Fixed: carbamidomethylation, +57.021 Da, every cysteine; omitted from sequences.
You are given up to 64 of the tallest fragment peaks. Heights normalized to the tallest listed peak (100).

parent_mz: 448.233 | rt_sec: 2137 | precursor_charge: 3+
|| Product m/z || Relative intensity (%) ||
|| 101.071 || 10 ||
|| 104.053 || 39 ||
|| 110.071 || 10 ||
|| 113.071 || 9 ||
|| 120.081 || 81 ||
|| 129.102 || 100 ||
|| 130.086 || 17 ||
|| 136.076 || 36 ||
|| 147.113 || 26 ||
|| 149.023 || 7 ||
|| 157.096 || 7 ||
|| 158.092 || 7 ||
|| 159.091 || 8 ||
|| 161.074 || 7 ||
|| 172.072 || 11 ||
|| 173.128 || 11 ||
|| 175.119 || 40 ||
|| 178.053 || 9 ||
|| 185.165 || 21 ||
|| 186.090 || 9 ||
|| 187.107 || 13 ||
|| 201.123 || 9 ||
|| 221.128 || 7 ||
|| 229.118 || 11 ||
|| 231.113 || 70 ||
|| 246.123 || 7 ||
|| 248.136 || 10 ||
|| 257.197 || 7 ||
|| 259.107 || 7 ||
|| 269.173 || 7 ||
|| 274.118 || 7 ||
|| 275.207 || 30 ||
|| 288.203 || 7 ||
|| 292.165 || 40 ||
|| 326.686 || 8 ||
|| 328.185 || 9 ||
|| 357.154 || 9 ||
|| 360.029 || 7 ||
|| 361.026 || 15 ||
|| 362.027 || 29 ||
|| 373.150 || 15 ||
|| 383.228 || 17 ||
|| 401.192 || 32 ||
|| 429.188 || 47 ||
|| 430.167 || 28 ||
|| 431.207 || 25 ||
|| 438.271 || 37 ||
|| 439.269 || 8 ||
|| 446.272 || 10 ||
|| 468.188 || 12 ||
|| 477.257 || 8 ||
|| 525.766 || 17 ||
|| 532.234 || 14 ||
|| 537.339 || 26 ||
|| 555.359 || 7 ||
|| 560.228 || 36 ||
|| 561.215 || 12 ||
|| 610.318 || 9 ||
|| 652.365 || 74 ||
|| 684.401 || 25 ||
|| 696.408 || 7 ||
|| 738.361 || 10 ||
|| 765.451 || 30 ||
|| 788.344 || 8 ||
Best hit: unknown
Precursor neutral mass: 1341.677 Da

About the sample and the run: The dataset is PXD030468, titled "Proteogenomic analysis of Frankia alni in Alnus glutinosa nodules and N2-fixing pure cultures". Conditions of this sample: organism: Frankia alni; strain: ACN14a. Proteins were cut into peptides with trypsin. Acquired on Q Exactive HF.